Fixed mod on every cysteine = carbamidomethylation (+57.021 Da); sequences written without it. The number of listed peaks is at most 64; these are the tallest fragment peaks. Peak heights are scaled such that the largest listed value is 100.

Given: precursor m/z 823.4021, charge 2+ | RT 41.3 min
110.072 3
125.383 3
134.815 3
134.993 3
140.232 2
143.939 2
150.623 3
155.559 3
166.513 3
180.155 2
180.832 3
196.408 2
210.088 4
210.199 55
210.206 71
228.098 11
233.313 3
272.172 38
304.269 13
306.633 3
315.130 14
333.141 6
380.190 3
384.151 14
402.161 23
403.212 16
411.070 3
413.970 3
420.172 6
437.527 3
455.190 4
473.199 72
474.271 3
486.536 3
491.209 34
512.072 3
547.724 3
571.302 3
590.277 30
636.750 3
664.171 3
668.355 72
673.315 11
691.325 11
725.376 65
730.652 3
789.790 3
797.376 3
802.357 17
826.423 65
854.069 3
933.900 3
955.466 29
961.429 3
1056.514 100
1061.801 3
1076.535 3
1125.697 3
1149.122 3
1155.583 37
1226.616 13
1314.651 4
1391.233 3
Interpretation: [+43.0058]-TTSSAVTETGPPAMPR
Est. probability: 0.99
Modifications: carbamylation on the N-terminus
Molecular formula: C67H112N20O26S
Protein: E3 ubiquitin-protein ligase Arkadia (RNF111, Q6ZNA4)
Precursor neutral mass: 1644.790 Da
Explained peaks: {"272.172": "y2", "403.212": "y3", "571.302": "y5", "668.355": "y6", "725.376": "y7", "826.423": "y8", "955.466": "y9", "1056.514": "y10", "1155.583": "y11", "1226.616": "y12", "333.141": "b3", "420.172": "b4", "491.209": "b5", "590.277": "b6", "691.325": "b7", "228.098": "b2-H2O", "315.130": "b3-H2O", "402.161": "b4-H2O", "473.199": "b5-H2O", "673.315": "b7-H2O", "802.357": "b8-H2O"}

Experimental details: Source species: Homo sapiens. Sample details: strain: U2OS; material: cells; extract: SUMO-modified peptides enriched; method: Q Exactive HF, fractionated; fraction: fraction 3. Digestion enzyme: trypsin. Note that fragmentation was by HCD.